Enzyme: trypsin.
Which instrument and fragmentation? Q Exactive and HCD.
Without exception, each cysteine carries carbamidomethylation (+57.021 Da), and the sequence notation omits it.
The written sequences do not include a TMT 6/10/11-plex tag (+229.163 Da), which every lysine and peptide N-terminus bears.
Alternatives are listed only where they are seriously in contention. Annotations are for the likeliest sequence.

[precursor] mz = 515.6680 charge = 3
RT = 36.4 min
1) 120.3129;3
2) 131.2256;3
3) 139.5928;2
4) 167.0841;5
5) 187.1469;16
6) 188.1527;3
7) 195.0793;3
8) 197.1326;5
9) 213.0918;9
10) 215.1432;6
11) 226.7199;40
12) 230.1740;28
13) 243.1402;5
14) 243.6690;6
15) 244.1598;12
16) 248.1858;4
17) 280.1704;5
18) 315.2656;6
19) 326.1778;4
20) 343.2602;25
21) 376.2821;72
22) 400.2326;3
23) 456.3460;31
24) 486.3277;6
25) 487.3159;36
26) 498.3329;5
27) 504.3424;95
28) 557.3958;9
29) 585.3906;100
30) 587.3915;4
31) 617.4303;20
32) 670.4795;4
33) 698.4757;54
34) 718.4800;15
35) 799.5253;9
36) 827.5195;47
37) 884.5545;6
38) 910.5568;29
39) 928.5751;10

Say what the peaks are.
376.2821 y1 +K
504.3424 y2 +Q
617.4303 y3 +L
718.4800 y4 +T
343.2602 b1 +L
456.3460 b2 +I
585.3906 b3 +E
698.4757 b4 +L
827.5195 b5 +E
928.5751 b6 +T
486.3277 y2-H2O
487.3159 y2-NH3
244.1598 y2-NH3^2+
910.5568 b6-H2O
315.2656 a1
557.3958 a3
670.4795 a4
799.5253 a5
187.1469 int(TL-CO)
197.1326 int(TL-H2O)
215.1432 int(TL)
243.1402 int(IE)
230.1740 whole tag
188.1527 int(TL-CO) M+1

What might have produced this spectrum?
- LIELETLQK - 99%

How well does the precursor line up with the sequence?
Computed m/z 515.6603, giving +14.9 ppm error.

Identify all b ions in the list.
b1, b2, b3, b4, b5 and b6.